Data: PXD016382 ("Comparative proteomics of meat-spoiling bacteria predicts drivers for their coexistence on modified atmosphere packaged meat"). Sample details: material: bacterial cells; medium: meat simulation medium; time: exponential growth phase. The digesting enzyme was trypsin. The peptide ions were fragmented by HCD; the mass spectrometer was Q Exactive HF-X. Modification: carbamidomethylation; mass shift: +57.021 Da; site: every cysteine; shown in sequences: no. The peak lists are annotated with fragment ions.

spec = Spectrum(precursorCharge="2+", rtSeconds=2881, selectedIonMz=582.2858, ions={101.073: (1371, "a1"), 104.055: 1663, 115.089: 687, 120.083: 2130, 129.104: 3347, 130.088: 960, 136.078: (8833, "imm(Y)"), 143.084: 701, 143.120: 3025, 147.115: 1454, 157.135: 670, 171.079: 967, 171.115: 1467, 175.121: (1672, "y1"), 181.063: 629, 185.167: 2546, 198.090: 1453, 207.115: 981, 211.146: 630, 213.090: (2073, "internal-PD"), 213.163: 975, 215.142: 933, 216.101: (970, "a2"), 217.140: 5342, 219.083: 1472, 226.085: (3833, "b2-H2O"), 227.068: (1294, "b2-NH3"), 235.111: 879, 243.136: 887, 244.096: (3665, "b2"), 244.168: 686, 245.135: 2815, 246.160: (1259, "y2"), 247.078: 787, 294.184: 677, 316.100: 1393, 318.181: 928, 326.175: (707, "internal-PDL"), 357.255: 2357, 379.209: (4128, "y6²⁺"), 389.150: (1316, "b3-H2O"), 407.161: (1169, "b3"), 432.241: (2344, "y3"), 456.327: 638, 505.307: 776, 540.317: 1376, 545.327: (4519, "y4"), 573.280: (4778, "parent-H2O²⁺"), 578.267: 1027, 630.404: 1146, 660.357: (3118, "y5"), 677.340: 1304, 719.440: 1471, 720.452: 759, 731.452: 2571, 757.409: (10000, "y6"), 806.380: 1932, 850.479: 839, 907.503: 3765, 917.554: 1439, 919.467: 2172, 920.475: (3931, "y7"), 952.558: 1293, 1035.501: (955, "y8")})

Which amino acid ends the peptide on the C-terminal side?
R (arginine).

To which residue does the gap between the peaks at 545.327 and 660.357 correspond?
Between the peaks lies a gap of 115.030, matching aspartate (D), for which the residue mass is 115.027.

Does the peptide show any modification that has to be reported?
No, nothing to report.

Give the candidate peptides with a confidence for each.
QDYPDLWAR
P(correct): 99%
Lower-ranked matches: none in contention
Probable co-eluting peptide: MLIEVMENGK (2+, m/z 582.30): y1 147.115, b2 245.135, y3 318.181, y5 578.267, y6 677.340, y7 806.380, y8 919.467